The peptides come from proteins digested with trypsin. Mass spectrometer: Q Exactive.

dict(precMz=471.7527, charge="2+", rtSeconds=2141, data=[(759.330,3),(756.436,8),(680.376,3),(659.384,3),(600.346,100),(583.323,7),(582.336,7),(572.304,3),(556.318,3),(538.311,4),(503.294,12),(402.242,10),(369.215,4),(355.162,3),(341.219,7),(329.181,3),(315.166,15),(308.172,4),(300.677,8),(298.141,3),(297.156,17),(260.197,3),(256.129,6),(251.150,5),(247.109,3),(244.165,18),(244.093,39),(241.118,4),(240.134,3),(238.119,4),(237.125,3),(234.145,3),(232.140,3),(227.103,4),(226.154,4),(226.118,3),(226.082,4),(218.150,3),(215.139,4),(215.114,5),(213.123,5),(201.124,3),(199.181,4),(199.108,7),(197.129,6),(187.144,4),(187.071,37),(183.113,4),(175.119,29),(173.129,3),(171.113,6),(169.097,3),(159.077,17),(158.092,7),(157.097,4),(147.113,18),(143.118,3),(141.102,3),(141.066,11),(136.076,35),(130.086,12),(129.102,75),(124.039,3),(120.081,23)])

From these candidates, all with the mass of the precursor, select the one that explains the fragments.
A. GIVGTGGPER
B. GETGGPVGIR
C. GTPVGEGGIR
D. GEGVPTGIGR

D
The matched b and y ions number 2 for A, 3 for B, 4 for C and 9 for D.

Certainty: 99%
Interpreted peaks: {"129.10": "internal GV-CO", "143.12": "internal GI-CO", "157.10": "internal GV", "158.09": "y1-NH3", "159.08": "a2", "171.11": "internal GI", "175.12": "y1", "187.07": "b2", "197.13": "internal VP", "199.11": "internal PT", "215.11": "y2-NH3", "226.08": "b3-H2O", "232.14": "y2", "238.12": "internal PTG-H2O", "244.09": "b3", "256.13": "internal PTG", "300.68": "y6++", "329.18": "internal TGIG", "369.22": "internal PTGI", "402.24": "y4", "503.29": "y5", "582.34": "y6-H2O", "583.32": "y6-NH3", "600.35": "y6", "756.44": "y8"}